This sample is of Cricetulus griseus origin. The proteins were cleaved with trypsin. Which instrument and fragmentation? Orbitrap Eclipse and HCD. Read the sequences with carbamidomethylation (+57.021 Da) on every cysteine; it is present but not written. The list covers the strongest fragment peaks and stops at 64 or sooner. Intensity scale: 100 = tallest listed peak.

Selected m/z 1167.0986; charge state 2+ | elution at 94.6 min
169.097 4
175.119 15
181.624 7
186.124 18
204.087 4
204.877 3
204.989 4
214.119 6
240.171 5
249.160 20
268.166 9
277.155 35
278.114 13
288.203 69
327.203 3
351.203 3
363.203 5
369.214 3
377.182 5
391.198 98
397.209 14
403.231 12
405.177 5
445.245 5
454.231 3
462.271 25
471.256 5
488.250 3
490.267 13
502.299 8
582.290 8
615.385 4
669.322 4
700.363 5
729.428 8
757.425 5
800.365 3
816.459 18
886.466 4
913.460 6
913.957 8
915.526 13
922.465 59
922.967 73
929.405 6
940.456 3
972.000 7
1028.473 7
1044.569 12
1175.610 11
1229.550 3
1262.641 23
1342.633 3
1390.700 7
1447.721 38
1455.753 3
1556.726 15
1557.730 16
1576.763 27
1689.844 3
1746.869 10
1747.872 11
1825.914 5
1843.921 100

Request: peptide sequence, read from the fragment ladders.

Taking the precursor at m/z 1167.0986 with its charge of 2+, we get a neutral mass of 2332.183 Da.

Starting from water plus a proton (19.018), the y series reads from the C-terminus:
y1 175.119: +156.101 = R
y2 288.203: +113.084 = L/I
y3 403.231: +115.028 = D
y4 502.299: +99.068 = V
y5 615.385: +113.086 = L/I
y6 729.428: +114.043 = N
y7 816.459: +87.031 = S
y8 915.526: +99.067 = V
y9 1044.569: +129.043 = E
y10 1175.610: +131.041 = M
y11 1262.641: +87.031 = S
y12 1390.700: +128.059 = Q
y13 1447.721: +57.021 = G
y14 1576.763: +129.042 = E
y15 1689.844: +113.081 = L/I
y16 1746.869: +57.025 = G
y17 1843.921: +97.052 = P
From the last y ion up to MH+: 489.27 = residues not identified by this step

The b series is read from the N-terminus and starts from a proton (1.007):
b2 277.155: +276.148 = a gap that could be L/I + Y
b3 391.198: +114.043 = N
b4 490.267: +99.069 = V
b(n) 757.425: +267.158 = residues not identified by this step
b(n) 886.466: +129.041 = E

Sequence with mass gaps: {276.148}NVPGLEGQSMEVSNLVDLR. I and L are not distinguished.

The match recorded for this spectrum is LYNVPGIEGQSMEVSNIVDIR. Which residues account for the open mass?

276.148 Da is LY, whose residues add up to 276.147.
Peptide mass: 2332.173 Da (calculated).

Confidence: 0.99
Ion assignments: 175.12 y_1, 186.12 int NV-CO, 214.12 int NV, 249.16 a_2, 268.17 int PGI, 277.16 b_2, 278.11 int YN, 288.20 y_2, 327.20 int NIV, 363.20 a_3, 377.18 int YNV, 391.20 b_3, 397.21 int PGIE, 403.23 y_3, 454.23 int PGIEG, 462.27 a_4, 490.27 b_4, 502.30 y_4, 582.29 int PGIEGQ, 615.39 y_5, 729.43 y_6, 757.43 b_7, 816.46 y_7, 886.47 b_8, 913.46 y_17-H2O++, 913.96 y_17-NH3++, 915.53 y_8, 922.47 y_17++, 922.97 y_17++ iso1, 972.00 y_18++, 1044.57 y_9, 1175.61 y_10, 1262.64 y_11, 1390.70 y_12, 1447.72 y_13, 1576.76 y_14, 1689.84 y_15, 1746.87 y_16, 1747.87 y_16 iso1, 1825.91 y_17-H2O, 1843.92 y_17